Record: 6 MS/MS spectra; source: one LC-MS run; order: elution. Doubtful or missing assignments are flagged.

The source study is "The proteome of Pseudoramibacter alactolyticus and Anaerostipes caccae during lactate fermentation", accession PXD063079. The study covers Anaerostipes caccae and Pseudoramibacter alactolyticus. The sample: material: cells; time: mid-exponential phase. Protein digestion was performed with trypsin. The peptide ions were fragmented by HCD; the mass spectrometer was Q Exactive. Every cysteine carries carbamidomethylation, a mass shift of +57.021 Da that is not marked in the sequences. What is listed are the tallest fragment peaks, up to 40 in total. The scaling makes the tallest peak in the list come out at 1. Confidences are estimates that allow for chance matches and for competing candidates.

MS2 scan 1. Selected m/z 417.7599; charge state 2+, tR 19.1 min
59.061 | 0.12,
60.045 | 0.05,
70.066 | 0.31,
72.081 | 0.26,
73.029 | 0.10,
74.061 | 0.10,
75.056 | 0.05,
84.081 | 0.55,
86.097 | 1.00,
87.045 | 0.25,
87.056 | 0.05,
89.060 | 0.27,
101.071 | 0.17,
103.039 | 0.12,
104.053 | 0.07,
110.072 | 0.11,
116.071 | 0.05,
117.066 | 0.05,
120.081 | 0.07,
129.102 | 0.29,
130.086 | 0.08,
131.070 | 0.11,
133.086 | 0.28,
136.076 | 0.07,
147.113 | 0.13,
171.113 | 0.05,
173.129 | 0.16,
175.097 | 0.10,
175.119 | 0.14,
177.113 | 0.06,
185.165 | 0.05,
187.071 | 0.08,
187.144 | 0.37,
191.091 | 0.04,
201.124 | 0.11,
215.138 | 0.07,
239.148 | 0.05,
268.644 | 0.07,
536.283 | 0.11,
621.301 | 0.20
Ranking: no reliable match

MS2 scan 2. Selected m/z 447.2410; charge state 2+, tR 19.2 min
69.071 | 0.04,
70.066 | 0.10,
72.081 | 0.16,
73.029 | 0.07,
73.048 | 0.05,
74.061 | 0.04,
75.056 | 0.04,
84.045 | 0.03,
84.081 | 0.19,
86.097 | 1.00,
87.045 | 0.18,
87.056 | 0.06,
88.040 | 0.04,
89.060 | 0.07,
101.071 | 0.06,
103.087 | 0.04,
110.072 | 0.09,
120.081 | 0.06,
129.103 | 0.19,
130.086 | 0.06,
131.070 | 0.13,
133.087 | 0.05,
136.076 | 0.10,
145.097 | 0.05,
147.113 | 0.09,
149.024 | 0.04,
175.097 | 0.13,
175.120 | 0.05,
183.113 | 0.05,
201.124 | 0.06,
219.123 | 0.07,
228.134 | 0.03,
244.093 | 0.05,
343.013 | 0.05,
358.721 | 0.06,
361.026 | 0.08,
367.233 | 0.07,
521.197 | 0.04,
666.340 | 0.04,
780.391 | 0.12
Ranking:
1. INENYLK, probability 85%
2. anything else, probability 15%
Mods: none
Precursor error: +2.3 ppm
Annotation: 84.045 = immonium E-H2O, 84.081 = immonium K-NH3, 86.097 = immonium L/I, 87.056 = immonium N, 129.103 = y1-H2O, 130.086 = y1-NH3, 136.076 = immonium Y, 147.113 = y1, 228.134 = b2, 521.197 = int NENY, 666.340 = y5, 780.391 = y6

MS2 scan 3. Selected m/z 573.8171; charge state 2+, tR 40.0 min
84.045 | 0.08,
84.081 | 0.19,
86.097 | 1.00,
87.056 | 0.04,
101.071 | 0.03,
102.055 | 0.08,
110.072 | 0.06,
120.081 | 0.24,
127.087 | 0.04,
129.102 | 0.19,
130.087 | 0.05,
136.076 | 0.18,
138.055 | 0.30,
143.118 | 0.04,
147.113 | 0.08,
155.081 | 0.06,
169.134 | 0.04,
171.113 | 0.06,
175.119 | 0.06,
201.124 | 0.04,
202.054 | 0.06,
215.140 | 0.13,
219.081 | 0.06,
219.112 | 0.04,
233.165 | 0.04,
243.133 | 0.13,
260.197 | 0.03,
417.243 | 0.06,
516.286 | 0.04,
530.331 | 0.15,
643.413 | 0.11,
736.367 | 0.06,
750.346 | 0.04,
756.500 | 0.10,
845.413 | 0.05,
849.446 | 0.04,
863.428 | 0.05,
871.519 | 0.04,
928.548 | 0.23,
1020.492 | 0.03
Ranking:
1. AM[+15.9949]GDLIIERI, probability 99%
Mods: oxidation on M2
Precursor error: +7.1 ppm
Annotation: 84.045 = immonium E-H2O, 86.097 = immonium L/I, 102.055 = immonium E, 155.081 = b2-CH4SO, 215.140 = int IE-CO, 219.081 = b2, 243.133 = int IE, 417.243 = y3, 530.331 = y4, 643.413 = y5, 756.500 = y6, 871.519 = y7, 928.548 = y8

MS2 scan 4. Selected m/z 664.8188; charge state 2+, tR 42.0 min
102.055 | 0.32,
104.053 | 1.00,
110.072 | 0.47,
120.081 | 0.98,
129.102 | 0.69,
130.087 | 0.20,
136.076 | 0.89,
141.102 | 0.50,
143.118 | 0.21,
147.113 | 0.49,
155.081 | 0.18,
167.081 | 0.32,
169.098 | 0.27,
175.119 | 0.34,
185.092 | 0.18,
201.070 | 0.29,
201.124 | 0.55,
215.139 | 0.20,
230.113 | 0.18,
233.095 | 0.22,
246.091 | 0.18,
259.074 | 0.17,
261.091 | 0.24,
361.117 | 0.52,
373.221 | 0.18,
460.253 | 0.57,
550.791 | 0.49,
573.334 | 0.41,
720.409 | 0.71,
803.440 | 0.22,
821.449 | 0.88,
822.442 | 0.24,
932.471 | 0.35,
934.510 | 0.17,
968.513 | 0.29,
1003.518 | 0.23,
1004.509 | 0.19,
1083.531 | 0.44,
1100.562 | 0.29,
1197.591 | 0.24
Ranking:
1. MNDFTFLSPTR, probability 99%
Mods: none
Precursor error: -0.0 ppm
Annotation: 104.053 = immonium M, 120.081 = immonium F, 167.081 = int SP-H2O, 175.119 = y1, 185.092 = int SP, 201.124 = int LS, 246.091 = b2, 361.117 = b3, 373.221 = y3, 460.253 = y4, 573.334 = y5, 720.409 = y6, 803.440 = y7-H2O, 821.449 = y7, 968.513 = y8, 1197.591 = y10

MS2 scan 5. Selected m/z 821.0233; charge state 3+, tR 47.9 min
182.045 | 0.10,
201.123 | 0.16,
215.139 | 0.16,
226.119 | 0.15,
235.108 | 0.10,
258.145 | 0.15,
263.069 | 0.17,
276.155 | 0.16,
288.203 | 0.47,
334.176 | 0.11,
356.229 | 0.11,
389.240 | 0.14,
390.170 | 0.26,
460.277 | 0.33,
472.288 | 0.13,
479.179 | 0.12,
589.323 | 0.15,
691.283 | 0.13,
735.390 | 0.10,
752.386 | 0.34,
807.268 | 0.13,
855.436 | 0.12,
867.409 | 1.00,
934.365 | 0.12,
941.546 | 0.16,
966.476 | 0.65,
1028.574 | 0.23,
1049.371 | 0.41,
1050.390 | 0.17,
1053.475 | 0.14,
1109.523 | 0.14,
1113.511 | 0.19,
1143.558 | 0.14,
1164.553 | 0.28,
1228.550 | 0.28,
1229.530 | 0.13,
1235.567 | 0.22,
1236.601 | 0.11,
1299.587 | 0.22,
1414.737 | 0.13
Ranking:
1. IEM[+15.9949]WDNEDLADM[+15.9949]VDYEALEK, probability 99%
Mods: oxidation on M3 and oxidation on M12
Precursor error: +5.4 ppm
Annotation: 215.139 = a2, 258.145 = y2-H2O, 263.069 = int DM[+15.9949], 276.155 = y2, 389.240 = y3, 390.170 = b3, 460.277 = y4, 479.179 = int DYEA, 589.323 = y5, 691.283 = b5, 752.386 = y6, 867.409 = y7, 934.365 = b7, 966.476 = y8, 1049.371 = b8, 1113.511 = y9, 1228.550 = y10, 1299.587 = y11

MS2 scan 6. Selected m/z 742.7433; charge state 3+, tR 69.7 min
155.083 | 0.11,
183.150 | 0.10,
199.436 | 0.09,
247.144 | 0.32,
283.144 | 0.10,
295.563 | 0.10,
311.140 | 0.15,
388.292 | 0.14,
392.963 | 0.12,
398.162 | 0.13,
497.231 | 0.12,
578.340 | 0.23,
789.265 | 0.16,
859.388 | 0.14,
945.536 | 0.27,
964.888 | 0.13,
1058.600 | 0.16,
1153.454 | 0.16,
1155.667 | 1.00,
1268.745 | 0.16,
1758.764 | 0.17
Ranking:
1. SSQYFVFVIPIAEELDLKK, probability 90%
Mods: none
Precursor error: +4.4 ppm
Annotation: 247.144 = int FV, 283.144 = int YF-CO, 311.140 = int YF, 388.292 = y3, 578.340 = y10(2+), 859.388 = b7, 945.536 = y8, 1058.600 = y9, 1155.667 = y10, 1268.745 = y11